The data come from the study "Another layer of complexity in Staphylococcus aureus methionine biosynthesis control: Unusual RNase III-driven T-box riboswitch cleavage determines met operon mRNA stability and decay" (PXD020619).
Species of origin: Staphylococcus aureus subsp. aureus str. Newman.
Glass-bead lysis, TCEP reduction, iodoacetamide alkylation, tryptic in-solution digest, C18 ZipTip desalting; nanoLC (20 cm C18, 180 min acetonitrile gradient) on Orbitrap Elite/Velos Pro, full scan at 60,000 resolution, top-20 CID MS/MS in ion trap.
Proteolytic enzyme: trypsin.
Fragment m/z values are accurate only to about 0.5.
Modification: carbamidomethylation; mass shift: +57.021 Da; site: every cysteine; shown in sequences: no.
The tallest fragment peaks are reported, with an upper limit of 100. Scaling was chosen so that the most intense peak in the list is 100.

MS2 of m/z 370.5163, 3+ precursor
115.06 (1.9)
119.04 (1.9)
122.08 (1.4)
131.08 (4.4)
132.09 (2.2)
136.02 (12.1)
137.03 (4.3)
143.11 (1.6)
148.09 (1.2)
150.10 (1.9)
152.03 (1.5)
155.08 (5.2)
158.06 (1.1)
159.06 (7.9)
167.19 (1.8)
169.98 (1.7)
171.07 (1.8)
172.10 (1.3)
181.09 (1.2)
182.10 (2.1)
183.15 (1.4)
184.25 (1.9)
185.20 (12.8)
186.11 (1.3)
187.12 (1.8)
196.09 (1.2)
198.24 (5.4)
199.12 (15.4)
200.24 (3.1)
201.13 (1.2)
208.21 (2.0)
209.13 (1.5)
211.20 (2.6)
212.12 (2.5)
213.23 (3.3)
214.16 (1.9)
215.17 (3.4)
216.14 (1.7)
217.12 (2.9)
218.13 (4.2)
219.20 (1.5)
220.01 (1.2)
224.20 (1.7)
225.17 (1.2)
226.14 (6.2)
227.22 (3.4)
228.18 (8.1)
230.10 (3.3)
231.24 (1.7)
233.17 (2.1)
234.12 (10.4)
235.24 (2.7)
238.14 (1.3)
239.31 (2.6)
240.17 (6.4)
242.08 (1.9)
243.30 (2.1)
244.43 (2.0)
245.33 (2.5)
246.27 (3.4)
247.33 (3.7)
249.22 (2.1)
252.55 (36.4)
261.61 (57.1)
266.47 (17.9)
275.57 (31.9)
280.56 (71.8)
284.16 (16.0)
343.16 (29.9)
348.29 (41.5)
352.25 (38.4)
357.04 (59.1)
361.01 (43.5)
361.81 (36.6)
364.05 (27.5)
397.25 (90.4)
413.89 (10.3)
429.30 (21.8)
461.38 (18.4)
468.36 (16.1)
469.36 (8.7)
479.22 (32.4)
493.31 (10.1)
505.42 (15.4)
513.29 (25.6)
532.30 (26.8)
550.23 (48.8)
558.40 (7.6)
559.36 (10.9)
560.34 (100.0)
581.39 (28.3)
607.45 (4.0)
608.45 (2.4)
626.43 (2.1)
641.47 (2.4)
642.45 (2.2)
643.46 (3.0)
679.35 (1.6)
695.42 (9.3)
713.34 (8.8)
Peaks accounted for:
560.34  y(4)
397.25  y(3)
280.56  y(4)++
357.04  b(6)++
550.23  b(5)
348.29  b(6)-H2O++
479.22  b(4)
275.57  b(5)++
284.16  y(2)
199.12  y(3)++
136.02  immonium Y
713.34  b(6)
240.17  b(4)++
155.08  y(1)
Candidates, best first:
1. EHDPAYIEK[Label:13C(6)15N(2)] 0.98
Molecular formula: C43[13C]6H72N10[15N]2O17
Calculated mass: 1108.5280 Da
Error: -0.9 ppm
Explained intensity: 44%
Protein: Uncharacterized protein (NWMN_0651, A0A0H3K7G8)
Taxon: Staphylococcus aureus
Order not fixed by the main ion series: E1-P4